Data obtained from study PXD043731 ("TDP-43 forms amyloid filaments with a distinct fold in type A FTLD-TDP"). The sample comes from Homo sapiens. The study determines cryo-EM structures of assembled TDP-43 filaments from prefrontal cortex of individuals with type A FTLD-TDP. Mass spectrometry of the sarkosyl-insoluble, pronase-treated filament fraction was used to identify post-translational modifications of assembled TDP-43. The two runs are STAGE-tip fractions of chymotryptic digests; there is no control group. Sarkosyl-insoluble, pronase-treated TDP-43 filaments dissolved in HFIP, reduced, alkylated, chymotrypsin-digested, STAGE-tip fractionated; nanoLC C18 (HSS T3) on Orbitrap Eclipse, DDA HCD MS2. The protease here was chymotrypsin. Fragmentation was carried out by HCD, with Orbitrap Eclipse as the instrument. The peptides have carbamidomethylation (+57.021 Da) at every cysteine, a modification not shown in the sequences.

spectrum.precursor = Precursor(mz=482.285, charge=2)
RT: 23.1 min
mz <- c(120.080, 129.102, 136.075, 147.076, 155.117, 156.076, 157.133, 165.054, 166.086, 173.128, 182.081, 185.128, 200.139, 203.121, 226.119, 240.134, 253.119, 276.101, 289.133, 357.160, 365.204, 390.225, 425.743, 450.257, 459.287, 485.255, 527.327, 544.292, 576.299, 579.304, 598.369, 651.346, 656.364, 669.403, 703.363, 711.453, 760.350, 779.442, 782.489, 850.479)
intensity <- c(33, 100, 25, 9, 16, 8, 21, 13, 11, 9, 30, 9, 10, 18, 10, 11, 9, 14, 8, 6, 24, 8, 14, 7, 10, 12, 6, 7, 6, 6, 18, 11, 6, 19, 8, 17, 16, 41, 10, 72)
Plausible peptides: {"IAKRLEAY": "99%"}
Modified residues: none
Calculated monoisotopic mass: 962.5549 Da
Backbone bonds with an ion: 5 of 7
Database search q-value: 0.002
Observed mass: 962.555 Da
Peptide ends: one end was not made by the enzyme
Annotation:
* 136.075 = Imm-Y
* 157.133 = a2
* 182.081 = y1
* 185.128 = b2
* 253.119 = y2
* 390.225 = y6²⁺
* 425.743 = y7²⁺
* 527.327 = int(KRLE)
* 651.346 = y5
* 711.453 = b6
* 779.442 = y6
* 782.489 = b7
* 850.479 = y7